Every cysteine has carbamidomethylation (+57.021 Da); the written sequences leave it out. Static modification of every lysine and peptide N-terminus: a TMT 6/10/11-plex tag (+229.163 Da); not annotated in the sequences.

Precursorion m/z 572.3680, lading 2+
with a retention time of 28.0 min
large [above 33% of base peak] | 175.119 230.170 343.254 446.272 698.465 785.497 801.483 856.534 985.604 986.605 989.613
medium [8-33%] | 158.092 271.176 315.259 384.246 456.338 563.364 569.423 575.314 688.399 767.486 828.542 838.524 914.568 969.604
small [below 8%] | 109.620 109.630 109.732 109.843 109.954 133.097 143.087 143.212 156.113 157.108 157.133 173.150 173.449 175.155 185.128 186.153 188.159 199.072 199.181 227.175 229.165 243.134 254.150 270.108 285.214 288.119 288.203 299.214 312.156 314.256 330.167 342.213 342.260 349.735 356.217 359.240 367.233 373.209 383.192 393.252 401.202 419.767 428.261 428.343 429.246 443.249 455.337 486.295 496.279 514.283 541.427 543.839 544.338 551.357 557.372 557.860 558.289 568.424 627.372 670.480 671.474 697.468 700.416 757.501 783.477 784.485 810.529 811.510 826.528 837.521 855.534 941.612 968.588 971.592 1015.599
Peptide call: ILLESAIR
Probability correct: 0.99
Modified residues: only the fixed ones
Molecular formula: C49[13C]4H95N12[15N]O14
Explained intensity: 66%
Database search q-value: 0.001
Observed mass: 1142.721 Da
Fragment annotation: y1-H2O at 157.108 | internal AI-CO at 157.133 | y1-NH3 at 158.092 | y1 at 175.119 | internal AI at 185.128 | internal LL-CO at 199.181 | internal LL at 227.175 | tag ion at 230.170 | internal LE at 243.134 | internal ESA-H2O at 270.108 | y2-NH3 at 271.176 | internal ESA at 288.119 | y2 at 288.203 | internal LES-H2O at 312.156 | a1 at 315.259 | internal LES at 330.167 | y3-NH3 at 342.213 | b1 at 343.254 | internal LLE at 356.217 | y3 at 359.240 | internal LESA at 401.202 | y4-H2O at 428.261 | a2 at 428.343 | y4-NH3 at 429.246 | internal LLES at 443.249 | y4 at 446.272 | b2 at 456.338 | a3 at 541.427 | y5-NH3 at 558.289 | precursor-H2O++ at 563.364 | b3 at 569.423 | y5 at 575.314 | y6 at 688.399 | b4 at 698.465 | a5 at 757.501 | b5-H2O at 767.486 | y7-H2O at 783.477 | b5 at 785.497 | y7 at 801.483 | a6 at 828.542 | b6-H2O at 838.524 | b6 at 856.534

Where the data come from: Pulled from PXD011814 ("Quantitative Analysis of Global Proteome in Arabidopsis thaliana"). Species of origin: Arabidopsis thaliana. Liquid nitrogen grinding, urea lysis, TCA precipitation, trypsin digestion, TMT 6-plex labelling, high pH RP-HPLC into 18 fractions, nanoLC-MS/MS on Q Exactive with EASY-nLC 1000. Sample details: material: seedling. Protein digestion was performed with trypsin. Measured on Q Exactive (HCD).